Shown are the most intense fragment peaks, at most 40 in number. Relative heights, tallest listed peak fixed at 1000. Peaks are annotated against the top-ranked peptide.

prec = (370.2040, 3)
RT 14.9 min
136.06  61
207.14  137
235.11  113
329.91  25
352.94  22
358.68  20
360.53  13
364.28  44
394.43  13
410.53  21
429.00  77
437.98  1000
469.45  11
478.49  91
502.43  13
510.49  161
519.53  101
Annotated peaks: 136.06 immonium Y; 207.14 a_2+; 235.11 b_2+; 329.91 y_6++; 364.28 prec-H2O+++; 437.98 y_8++; 502.43 y_4+; 510.49 y_9-H2O++; 519.53 y_9++
Top candidate: AYSEGVNKLK (near certain, 99%)
Monoisotopic mass: 1107.5924 Da
Precursor mass error: -2.0 ppm
Intensity explained: 86%
Bonds covered: 4 of 9
Neutral mass: 1107.590 Da
Order not fixed by the main ion series: S3-E4, G5-V6, N7-K10

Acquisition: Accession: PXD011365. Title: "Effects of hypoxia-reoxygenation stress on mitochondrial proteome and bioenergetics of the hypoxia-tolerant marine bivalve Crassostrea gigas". Source organism: Magallana gigas. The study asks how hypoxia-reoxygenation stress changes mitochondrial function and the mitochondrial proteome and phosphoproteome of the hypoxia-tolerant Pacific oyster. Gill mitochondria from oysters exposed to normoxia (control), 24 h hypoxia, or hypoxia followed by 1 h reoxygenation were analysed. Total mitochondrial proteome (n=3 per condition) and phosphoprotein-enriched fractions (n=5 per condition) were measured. Sample details: material: gill mitochondria. The proteins had been digested by trypsin. Fragmentation type: CID. Expect fragment mass errors of up to 0.5 m/z.